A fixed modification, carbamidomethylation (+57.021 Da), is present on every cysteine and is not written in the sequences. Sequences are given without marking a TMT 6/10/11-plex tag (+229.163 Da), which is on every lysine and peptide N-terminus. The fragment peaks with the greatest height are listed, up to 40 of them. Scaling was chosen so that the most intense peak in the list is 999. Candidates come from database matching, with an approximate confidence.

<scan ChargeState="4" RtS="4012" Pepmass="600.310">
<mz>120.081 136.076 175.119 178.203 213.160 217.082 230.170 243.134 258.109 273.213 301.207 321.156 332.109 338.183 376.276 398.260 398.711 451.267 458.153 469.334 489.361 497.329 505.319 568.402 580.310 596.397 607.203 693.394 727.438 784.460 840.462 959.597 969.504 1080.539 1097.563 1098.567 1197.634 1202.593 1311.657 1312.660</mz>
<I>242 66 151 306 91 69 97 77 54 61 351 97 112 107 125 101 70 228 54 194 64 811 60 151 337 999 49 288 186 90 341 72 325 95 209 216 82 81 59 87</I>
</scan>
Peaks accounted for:
ion	m/z
immonium F	120.081
immonium Y	136.076
y1	175.119
internal SE	217.082
tag ion	230.170
internal LE	243.134
internal QE	258.109
a1	273.213
b1	301.207
y2-NH3	321.156
internal SED	332.109
y2	338.183
b2	398.260
y3	451.267
a3	469.334
b3	497.329
a4	568.402
y4	580.310
b4	596.397
y5	693.394
b5	727.438
b6	784.460
y6	840.462
y7	969.504
y8-NH3	1080.539
y8	1097.563
y8 isotope	1098.567
b10	1202.593
y10	1311.657
y10 isotope	1312.660
First choice: APVVMGSSEDVQEFLEIYR, 0.99
Elemental formula: C104[13C]4H169N24[15N]O34S
Bond coverage: 16 of 18
Taxon: Mus musculus
Order taken from the database: S7-E9

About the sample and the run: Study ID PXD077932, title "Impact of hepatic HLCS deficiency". The sample is from Mus musculus. Liver lysed in 8 M urea/TEAB, digested with LysC and trypsin, TMT 10-plex labelled, basic pH reverse-phase fractionation into 24 fractions, each run 2 h on Easy nLC 1200 with Orbitrap Fusion Lumos, HCD MS2. The sample: run type: fraction series; material: liver; genotype: Hlcs floxed; time: 24 h fasted; tmt mix: eGFP-injected control and iCre-injected Hlcs liver knockout; fraction: 2. The digest was prepared with trypsin. Spectra from Orbitrap Fusion Lumos, fragmentation method HCD.